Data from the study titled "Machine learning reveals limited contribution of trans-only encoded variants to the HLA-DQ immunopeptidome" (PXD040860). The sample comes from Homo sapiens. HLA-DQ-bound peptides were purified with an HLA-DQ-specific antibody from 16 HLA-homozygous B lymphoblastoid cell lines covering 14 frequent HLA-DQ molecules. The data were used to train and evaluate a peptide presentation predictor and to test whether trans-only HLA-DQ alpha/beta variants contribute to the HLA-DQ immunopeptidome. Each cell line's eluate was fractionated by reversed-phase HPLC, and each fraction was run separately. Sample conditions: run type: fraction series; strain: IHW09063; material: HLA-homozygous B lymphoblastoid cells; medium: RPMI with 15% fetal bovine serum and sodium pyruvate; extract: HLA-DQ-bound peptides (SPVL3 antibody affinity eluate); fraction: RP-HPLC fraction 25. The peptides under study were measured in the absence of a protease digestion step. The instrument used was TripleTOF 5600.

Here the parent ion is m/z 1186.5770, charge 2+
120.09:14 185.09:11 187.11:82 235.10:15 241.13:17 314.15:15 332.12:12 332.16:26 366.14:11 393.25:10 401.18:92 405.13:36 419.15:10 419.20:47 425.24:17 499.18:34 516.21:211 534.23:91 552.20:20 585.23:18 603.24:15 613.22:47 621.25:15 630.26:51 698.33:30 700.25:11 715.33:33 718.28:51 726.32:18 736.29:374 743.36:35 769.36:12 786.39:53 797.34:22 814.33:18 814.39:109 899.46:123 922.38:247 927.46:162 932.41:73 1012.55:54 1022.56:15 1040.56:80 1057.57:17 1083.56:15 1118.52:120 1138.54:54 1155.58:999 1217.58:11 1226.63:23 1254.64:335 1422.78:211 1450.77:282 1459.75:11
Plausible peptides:
1. REDDNIAIIDVPVPSFSDSDPA (0.99)
Calculated mass: 2371.1179 Da
Error: +9.1 ppm
Share of listed intensity explained: 82%
Backbone bonds with an ion: 11 of 21
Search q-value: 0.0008
Species: Homo sapiens
Ion assignments: 185.09 is int(PS); 187.11 is y2; 314.15 is int(PSF-H2O); 332.16 is int(PSF); 393.25 is int(VPVP); 401.18 is b3; 405.13 is int(SDSD); 419.20 is int(PSFS); 425.24 is int(IDVP); 499.18 is b4-NH3; 516.21 is b4; 534.23 is int(PSFSD); 613.22 is b5-NH3; 630.26 is b5; 726.32 is b6-NH3; 743.36 is b6; 786.39 is a7; 797.34 is b7-NH3; 814.39 is b7; 899.46 is a8; 922.38 is y9; 927.46 is b8; 1012.55 is a9; 1022.56 is b9-H2O; 1040.56 is b9; 1118.52 is y11; 1138.54 is b10-NH3; 1155.58 is b10; 1217.58 is y12; 1254.64 is b11; 1422.78 is a13; 1450.77 is b13